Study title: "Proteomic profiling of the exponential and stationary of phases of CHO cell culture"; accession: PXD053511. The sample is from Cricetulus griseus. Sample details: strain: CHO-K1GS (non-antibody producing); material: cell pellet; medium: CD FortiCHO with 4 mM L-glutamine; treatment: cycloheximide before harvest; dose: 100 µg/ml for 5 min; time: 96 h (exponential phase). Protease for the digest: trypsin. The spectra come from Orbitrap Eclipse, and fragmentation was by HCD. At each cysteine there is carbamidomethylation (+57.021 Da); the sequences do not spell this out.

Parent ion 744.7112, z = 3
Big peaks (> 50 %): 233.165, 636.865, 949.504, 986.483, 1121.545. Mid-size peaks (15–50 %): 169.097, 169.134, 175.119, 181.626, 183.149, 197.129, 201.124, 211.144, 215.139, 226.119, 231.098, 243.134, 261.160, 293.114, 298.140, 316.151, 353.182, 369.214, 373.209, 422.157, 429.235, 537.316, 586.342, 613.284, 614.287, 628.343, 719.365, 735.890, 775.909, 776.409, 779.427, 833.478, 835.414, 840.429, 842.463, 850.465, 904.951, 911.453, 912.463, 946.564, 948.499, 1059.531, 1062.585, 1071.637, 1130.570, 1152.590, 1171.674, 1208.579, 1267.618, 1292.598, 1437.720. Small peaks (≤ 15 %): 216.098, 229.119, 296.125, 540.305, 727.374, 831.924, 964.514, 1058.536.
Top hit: FLYEELGLDSTNAFEDLKK - almost certain
Chemical formula: C102H154N22O34
Calculated monoisotopic mass: 2231.0998 Da
Precursor error: +5.4 ppm
Explained intensity: 33%
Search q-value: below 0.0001
Taxon: Cricetulus griseus
Fragment ions:
m/z 779.427: y6
m/z 850.465: y7
m/z 964.514: y8
m/z 1152.590: y10
m/z 1267.618: y11
m/z 1437.720: y13
m/z 719.365: y13 2+
m/z 775.909: y14 2+
m/z 840.429: y15 2+
m/z 904.951: y16 2+
m/z 986.483: y17 2+
m/z 261.160: b2
m/z 831.924: y15-NH3 2+
m/z 233.165: a2
m/z 298.140: int LDS-H2O
m/z 316.151: int LDS
m/z 422.157: int YEE
m/z 776.409: y14 2+ iso1